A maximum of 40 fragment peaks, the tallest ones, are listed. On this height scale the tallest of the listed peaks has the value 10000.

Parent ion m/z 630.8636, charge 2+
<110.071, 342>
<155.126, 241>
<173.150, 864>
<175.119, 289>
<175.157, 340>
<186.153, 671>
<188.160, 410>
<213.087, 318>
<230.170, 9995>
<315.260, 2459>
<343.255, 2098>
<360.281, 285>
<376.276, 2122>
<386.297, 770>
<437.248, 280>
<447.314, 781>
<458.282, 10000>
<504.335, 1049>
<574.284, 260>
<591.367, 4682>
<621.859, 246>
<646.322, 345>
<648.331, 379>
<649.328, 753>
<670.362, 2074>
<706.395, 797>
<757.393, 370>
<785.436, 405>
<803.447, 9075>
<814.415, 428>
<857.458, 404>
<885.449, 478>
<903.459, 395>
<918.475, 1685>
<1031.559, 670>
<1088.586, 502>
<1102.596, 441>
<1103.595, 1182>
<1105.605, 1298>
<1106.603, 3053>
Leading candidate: [TMT6plex]-IDPDSGAK[TMT6plex]
Match confidence: very high
Other contenders: none in contention
Chemical formula: C49[13C]8H95N11[15N]2O18
Explained intensity: 78%
Bonds covered: 7 of 7
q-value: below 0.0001
From protein: Forkhead box K, isoform N (FoxK, M9PF47)
Residues: 530-537
Precursor neutral mass: 1259.713 Da
Residues the ladder does not order: none
Identified fragments: 458.282: b2; 230.170: whole tag; 803.447: y6; 591.367: y4; 315.260: a1; 376.276: y1; 343.255: b1; 670.362: b4; 918.475: y7; 504.335: y3; 706.395: y5; 447.314: y2; 885.449: b7; 814.415: b6; 785.436: y6-18; 857.458: a7; 757.393: b5; 213.087: DP internal; 621.859: p-18^2

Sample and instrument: Sampled organism(s): Drosophila melanogaster. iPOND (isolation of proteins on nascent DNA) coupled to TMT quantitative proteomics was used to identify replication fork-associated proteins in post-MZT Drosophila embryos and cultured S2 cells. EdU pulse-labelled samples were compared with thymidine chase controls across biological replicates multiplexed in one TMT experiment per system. Conditions of this sample: extract: iPOND streptavidin pull-down of EdU-labelled nascent chromatin; multiplexed conditions: EdU pulse and thymidine chase replicates. Digestion was done with trypsin. Acquired with HCD fragmentation.